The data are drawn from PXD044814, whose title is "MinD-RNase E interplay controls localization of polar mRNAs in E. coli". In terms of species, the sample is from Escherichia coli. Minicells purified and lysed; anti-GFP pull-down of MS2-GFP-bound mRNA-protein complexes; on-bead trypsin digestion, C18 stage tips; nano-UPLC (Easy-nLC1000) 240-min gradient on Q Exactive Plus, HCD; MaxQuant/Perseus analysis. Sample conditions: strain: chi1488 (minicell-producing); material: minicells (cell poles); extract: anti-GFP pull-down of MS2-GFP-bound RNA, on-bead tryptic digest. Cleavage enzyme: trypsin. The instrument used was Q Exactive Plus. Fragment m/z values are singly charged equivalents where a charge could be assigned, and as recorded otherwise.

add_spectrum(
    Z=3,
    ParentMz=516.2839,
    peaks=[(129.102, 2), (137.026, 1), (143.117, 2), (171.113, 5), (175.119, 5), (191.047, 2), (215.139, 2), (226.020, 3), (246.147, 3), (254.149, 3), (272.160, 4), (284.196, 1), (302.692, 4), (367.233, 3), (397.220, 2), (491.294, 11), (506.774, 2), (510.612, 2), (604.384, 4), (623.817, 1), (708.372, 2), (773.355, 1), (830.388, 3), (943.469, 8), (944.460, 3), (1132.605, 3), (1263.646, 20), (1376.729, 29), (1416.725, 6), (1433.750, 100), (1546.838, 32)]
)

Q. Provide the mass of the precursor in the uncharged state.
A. The m/z less the proton mass (1.00728), all multiplied by 3, is 1545.830 Da.

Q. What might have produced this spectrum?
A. LGLMREQDISTKR (0.99)

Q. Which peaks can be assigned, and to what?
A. 143.12 a2+ | 171.11 b2+ | 175.12 y1+ | 246.15 y4++ | 284.20 b3+ | 302.69 y5++ | 491.29 y4+ | 510.61 precursor-NH3+++ | 623.82 y10-NH3++ | 708.37 y12-H2O++ | 943.47 b8+ | 1132.61 y9+ | 1263.65 y10+ | 1376.73 y11+ | 1416.73 y12-NH3+ | 1433.75 y12+ | 1546.84 precursor+

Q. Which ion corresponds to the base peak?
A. The signal at m/z 1433.750 corresponds to y12+, namely the last 12 residues (GLMREQDISTKR), charge 1+.

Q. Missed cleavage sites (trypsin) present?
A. Missed cleavages: 2; C-terminal to R5 and K12.